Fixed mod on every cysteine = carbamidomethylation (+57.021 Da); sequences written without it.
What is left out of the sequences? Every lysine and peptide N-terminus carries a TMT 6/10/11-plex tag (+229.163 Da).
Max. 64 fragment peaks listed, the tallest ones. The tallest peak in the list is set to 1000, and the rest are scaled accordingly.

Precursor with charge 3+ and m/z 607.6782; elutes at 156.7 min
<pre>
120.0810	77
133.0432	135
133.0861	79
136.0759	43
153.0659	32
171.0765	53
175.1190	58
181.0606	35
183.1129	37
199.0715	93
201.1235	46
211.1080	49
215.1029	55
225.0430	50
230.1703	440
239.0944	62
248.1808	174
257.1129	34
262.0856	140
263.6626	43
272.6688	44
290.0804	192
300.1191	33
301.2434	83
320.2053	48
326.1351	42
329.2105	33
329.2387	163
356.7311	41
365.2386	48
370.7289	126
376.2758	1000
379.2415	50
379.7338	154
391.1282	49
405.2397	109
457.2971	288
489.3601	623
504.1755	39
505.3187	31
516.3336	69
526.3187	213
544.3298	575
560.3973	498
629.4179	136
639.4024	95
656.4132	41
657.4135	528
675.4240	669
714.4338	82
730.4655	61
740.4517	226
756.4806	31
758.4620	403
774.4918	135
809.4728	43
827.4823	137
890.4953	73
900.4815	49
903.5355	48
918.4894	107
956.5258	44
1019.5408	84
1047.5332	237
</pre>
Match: VQSLTCEVDALK (prob. 0.99)
PTMs: only the fixed ones
Theoretical neutral mass: 1820.0119 Da
Mass error: +0.5 ppm
Explained intensity: 79%
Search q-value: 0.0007
Protein match: Vimentin (VIM, P08670)
Species: Homo sapiens
Termini: one end was not made by the enzyme
Stretches of unproven order: none
What each peak is:
376.2758  y1
489.3601  y2
560.3973  y3
675.4240  y4
774.4918  y5
903.5355  y6
329.2387  b1
457.2971  b2
544.3298  b3
657.4135  b4
758.4620  b5
918.4894  b6
1047.5332  b7
329.2105  y4-H2O 2+
756.4806  y5-H2O
526.3187  b3-H2O
639.4024  b4-H2O
740.4517  b5-H2O
900.4815  b6-H2O
301.2434  a1
516.3336  a3
629.4179  a4
730.4655  a5
890.4953  a6
1019.5408  a7
183.1129  internal SL-H2O
201.1235  internal SL
215.1029  internal VD
262.0856  internal TC
290.0804  internal CE
391.1282  internal TCE
504.1755  internal CEVD
133.0432  C(cam) immonium
230.1703  intact tag

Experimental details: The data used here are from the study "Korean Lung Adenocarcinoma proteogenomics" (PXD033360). Sampled organism(s): Homo sapiens. Experimental condition: material: lung tissue; clinical group: never-smoker lung adenocarcinoma without EGFR or ALK alteration; extract: tryptic peptides, high-pH reversed-phase fraction, global proteome; fraction: 19. Proteins were cut into peptides with trypsin. Tandem mass spectra were obtained on Q Exactive by means of HCD fragmentation.